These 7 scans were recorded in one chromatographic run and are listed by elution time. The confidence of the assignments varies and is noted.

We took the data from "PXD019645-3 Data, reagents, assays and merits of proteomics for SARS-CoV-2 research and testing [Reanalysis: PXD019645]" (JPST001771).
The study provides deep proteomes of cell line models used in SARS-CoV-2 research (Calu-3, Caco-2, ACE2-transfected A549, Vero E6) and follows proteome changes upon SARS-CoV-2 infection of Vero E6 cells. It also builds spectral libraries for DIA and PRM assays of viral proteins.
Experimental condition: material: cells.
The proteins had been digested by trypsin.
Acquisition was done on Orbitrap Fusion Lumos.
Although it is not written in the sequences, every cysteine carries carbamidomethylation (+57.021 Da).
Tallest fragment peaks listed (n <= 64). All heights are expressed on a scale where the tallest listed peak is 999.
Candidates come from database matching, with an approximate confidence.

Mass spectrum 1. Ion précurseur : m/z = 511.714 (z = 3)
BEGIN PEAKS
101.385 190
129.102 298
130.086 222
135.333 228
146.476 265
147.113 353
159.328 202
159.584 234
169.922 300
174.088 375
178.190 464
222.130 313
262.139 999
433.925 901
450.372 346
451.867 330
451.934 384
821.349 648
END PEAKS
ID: unidentified
Observed mass: 1532.120 Da

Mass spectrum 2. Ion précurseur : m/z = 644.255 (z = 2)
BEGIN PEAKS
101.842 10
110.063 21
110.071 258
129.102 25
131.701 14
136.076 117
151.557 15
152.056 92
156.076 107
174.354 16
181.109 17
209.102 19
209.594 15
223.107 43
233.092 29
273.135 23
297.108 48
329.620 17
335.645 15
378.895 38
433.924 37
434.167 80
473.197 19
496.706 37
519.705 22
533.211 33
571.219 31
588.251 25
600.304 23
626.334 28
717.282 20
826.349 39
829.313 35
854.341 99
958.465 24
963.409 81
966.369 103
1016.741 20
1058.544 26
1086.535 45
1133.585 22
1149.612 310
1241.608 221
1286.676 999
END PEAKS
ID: unassigned
Observed mass: 1286.495 Da

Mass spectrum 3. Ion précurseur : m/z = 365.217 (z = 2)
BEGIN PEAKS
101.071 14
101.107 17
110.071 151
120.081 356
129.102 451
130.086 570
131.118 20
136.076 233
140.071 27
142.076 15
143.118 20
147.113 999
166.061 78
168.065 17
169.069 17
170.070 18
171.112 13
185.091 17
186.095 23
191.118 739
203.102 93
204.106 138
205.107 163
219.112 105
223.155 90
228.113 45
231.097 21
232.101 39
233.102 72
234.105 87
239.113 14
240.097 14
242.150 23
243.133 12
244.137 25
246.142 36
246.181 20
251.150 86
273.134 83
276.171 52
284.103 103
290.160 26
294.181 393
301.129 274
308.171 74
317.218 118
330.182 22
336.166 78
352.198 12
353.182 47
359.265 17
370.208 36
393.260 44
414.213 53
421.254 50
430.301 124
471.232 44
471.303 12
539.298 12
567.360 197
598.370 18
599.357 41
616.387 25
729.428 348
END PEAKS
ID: no peptide assigned
Observed mass: 728.419 Da

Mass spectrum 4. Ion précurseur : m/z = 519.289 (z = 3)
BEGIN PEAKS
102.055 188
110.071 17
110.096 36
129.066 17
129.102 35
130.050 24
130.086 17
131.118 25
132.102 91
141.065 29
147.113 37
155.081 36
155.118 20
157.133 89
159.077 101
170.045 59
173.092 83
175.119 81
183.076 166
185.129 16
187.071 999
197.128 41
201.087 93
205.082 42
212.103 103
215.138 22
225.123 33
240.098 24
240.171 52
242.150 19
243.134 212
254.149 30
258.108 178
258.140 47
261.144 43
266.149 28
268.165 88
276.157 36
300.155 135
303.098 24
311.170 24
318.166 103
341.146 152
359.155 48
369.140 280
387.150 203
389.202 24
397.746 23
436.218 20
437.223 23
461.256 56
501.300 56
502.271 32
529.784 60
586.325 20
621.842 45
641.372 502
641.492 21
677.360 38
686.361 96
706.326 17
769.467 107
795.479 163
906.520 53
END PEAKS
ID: no confident match
Observed mass: 1554.845 Da

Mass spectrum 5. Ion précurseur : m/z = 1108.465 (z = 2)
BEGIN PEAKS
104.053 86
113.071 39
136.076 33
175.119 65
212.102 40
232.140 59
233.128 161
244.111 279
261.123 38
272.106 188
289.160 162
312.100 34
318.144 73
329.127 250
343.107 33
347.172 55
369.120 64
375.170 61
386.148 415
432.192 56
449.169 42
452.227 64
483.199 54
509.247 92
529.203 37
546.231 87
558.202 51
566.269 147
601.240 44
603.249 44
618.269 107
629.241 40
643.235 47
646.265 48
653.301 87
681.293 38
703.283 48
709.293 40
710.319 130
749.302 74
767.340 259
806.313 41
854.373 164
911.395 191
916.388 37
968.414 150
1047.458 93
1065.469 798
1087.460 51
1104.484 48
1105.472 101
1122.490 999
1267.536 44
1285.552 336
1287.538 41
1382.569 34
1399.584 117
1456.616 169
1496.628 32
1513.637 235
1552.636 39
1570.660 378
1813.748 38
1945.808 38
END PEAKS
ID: unknown
Observed mass: 2214.915 Da

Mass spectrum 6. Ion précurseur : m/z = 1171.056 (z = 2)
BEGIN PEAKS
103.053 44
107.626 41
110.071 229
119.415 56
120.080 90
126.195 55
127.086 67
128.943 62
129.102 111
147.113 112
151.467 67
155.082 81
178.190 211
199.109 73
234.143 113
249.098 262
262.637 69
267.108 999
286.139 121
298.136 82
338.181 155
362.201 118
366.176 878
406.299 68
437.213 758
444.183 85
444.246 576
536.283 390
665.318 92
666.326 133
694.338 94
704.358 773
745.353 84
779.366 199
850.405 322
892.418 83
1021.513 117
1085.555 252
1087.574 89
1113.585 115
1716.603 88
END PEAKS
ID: no reliable match
Observed mass: 2340.097 Da

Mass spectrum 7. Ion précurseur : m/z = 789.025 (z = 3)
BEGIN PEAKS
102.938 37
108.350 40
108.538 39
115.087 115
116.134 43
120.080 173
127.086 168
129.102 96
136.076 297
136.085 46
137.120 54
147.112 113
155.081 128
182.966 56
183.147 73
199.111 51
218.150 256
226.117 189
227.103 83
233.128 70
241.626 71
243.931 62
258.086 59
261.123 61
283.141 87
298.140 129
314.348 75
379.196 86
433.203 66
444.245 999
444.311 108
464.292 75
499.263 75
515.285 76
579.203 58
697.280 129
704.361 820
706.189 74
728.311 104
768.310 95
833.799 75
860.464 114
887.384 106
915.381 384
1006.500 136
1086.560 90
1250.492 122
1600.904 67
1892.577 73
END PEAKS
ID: unknown
Observed mass: 2364.053 Da